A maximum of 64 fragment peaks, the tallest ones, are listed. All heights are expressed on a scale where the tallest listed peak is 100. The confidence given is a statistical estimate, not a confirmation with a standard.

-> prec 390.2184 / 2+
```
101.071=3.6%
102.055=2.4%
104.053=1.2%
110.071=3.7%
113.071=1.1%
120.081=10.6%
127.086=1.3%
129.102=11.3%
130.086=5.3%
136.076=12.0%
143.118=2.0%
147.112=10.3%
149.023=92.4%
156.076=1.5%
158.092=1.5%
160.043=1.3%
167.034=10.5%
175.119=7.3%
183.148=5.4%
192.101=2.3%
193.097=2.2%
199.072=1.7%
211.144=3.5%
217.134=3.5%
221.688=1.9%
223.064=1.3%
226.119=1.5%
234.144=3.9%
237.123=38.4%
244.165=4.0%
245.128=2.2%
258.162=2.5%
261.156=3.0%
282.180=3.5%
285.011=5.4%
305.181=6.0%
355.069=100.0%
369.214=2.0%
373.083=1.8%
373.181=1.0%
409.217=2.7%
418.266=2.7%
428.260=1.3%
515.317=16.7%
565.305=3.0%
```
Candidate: TYPLASK (0.98)
Mods: none
Theoretical neutral mass: 778.4225 Da
Precursor mass error: -0.3 ppm
Matched intensity: 28%
Cleavages seen: 5 of 6
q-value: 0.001
Precursor neutral mass: 778.422 Da
Residues the ladder does not order: T1-Y2
Interpreted peaks: 129.102 (y1-H2O); 130.086 (y1-NH3); 136.076 (immonium Y); 147.112 (y1); 234.144 (y2); 237.123 (a2); 258.162 (y5^2); 282.180 (internal PLA); 305.181 (y3); 369.214 (internal PLAS); 418.266 (y4); 515.317 (y5)

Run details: Digestion of the proteins employed trypsin. These spectra were measured on Orbitrap Fusion. Processing: isotope clusters collapsed and converted to charge 1; other peaks left as measured.